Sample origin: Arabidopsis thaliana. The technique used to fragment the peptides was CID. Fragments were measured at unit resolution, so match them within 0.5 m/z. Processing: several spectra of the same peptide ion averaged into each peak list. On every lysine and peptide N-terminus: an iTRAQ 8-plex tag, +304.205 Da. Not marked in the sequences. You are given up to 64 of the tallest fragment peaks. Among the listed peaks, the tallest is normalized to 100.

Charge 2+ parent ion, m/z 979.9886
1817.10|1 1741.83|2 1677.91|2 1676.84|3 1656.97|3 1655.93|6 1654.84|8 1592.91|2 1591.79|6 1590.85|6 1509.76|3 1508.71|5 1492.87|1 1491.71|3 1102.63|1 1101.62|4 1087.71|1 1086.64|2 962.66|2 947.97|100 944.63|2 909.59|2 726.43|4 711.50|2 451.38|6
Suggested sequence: YEEM(ox)VEFMEK
How sure: 90%
Not ruled out: none
Modifications: oxidation on M4; Formula: C73[13C]14H135N17[15N]2O27S2; Calculated monoisotopic mass: 1957.9627 Da; Cleavages seen: 6 of 9; Stretches of unproven order: V5-E6, M8-E9
Identified fragments:
ion	m/z
y1+	451.38
y3+	711.50
b3+	726.43
y6+	1086.64
y6+ iso1	1087.71
b6+	1101.62
b6+ iso1	1102.63
y9+	1491.71
y9+ iso1	1492.87
b9+	1508.71
b9+ iso1	1509.76